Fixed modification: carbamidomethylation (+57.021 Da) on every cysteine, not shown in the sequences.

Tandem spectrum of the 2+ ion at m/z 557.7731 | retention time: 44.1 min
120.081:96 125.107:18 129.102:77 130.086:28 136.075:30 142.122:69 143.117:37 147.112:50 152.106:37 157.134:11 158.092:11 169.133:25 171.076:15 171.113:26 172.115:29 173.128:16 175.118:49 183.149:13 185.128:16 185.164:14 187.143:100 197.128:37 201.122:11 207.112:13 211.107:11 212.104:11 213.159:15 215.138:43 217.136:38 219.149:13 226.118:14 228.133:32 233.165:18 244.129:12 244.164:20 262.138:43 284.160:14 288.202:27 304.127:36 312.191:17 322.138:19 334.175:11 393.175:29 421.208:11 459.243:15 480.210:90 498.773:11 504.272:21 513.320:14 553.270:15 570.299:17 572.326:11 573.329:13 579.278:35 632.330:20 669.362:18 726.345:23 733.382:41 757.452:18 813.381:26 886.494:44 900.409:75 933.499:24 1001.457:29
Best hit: LTSSFVSMDK 99%
Modified residues: none; Precursor mass error: -5.3 ppm; Explained intensity: 48%; Backbone bonds with an ion: 9 of 9; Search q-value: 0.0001; From protein: Terminal uridylyltransferase 4 (Tut4, B2RX14); Residues: 204-213; Neutral mass: 1113.532 Da; Stretches of unproven order: none
Fragment assignments:
120.081 → imm. F
129.102 → y1-H2O
130.086 → y1-NH3
147.112 → y1
187.143 → a2
197.128 → b2-H2O
215.138 → b2
244.129 → y2-H2O
262.138 → y2
284.160 → b3-H2O
304.127 → int(SSF-H2O)
322.138 → int(SSF)
334.175 → int(SFV)
393.175 → y3
421.208 → int(SSFV)
480.210 → y4
579.278 → y5
726.345 → y6
813.381 → y7
900.409 → y8
1001.457 → y9

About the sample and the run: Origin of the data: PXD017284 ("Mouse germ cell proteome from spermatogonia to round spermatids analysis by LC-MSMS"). The origin of the sample is Mus musculus. Conditions of this sample: material: male germ cells; fraction: fraction 3. enzyme=trypsin. The mass spectrometer used was Q Exactive HF, with HCD as the fragmentation method.